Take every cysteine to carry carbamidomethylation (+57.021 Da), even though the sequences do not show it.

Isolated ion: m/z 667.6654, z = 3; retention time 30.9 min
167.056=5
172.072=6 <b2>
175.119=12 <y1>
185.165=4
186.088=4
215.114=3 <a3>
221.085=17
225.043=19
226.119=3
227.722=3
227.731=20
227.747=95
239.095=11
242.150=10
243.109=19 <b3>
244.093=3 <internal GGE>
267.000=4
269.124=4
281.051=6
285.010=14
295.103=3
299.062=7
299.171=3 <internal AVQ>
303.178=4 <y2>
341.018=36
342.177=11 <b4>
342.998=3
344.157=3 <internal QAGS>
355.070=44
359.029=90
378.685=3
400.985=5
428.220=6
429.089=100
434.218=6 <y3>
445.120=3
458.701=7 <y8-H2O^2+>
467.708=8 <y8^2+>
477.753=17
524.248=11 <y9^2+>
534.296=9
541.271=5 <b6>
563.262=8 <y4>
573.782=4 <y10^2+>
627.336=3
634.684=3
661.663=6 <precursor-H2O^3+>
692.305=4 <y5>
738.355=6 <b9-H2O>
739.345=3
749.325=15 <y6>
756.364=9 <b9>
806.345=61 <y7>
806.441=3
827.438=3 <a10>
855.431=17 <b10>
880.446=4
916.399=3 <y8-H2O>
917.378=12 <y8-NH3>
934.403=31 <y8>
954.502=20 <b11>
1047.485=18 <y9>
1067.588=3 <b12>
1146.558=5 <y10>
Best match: NGAVQAGSAVVLQGGEEMQR, 99%
Modifications: none
Backbone bonds with an ion: 15 of 19
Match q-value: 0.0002
Neutral mass: 1999.974 Da
Order taken from the database: N1-G2, Q5-A6, G7-A9

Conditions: The protease used was trypsin. Fragmentation used: HCD.